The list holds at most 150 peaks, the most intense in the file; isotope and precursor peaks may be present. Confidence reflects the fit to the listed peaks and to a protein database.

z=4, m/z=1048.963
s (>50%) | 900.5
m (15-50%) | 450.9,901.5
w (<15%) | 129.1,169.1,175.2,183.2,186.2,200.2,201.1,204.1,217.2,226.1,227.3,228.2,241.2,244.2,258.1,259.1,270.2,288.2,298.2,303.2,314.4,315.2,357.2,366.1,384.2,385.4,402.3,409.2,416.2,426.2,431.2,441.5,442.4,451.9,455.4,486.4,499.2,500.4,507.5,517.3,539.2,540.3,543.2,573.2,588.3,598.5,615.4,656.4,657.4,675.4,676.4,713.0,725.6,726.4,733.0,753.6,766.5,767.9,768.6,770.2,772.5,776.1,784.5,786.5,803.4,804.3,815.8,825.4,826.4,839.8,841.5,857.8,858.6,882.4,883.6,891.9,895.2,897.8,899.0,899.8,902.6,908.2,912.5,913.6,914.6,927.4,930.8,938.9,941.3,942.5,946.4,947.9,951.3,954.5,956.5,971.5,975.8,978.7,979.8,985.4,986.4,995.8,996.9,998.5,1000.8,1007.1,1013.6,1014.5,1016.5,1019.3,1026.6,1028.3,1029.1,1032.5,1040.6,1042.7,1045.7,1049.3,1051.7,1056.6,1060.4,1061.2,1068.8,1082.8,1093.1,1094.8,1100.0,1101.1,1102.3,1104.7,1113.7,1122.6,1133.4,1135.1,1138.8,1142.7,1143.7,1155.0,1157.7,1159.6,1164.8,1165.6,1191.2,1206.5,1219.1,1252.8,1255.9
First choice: NLEEEENLGKGEYQES(+79.97)LRS(+79.97)LEEEGQELPQSADVQR
Reliability: 85%
Runners-up: NLEEEENLGKGEY(+79.97)QESLRS(+79.97)LEEEGQELPQSADVQR (prob. 10%); NLEEEENLGKGEY(+79.97)QES(+79.97)LRSLEEEGQELPQSADVQR (prob. 5%)
Calculated monoisotopic mass: 4191.8159 Da
Backbone bonds with an ion: 15 of 34
Precursor neutral mass: 4191.823 Da
Residues the ladder does not order: N1-L2, E6-L8, G9-R18, S19-Q25
Marked peaks (top candidate): 175.2 is y(1), 200.2 is a(2), 228.2 is b(2), 303.2 is y(2), 357.2 is b(3), 402.3 is y(3), 450.9 is y(8)^2+, 517.3 is y(4), 588.3 is y(5), 615.4 is b(5), 675.4 is y(6), 676.4 is y(6) isotope, 786.5 is y(7)-NH3, 803.4 is y(7), 804.3 is y(7) isotope, 900.5 is y(8), 901.5 is y(8) isotope, 971.5 is b(8), 1013.6 is y(9), 1014.5 is y(9) isotope, 1100.0 is b(18)^2+, 1142.7 is y(10), 1143.7 is y(10) isotope, 1191.2 is b(20)-H3PO4^2+

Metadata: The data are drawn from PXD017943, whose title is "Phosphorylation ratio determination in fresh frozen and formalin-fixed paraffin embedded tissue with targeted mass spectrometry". The sample analysed here came from Homo sapiens. Note that the instrument was Orbitrap Fusion Lumos. The fragment scans are low resolution (about ±0.5 m/z).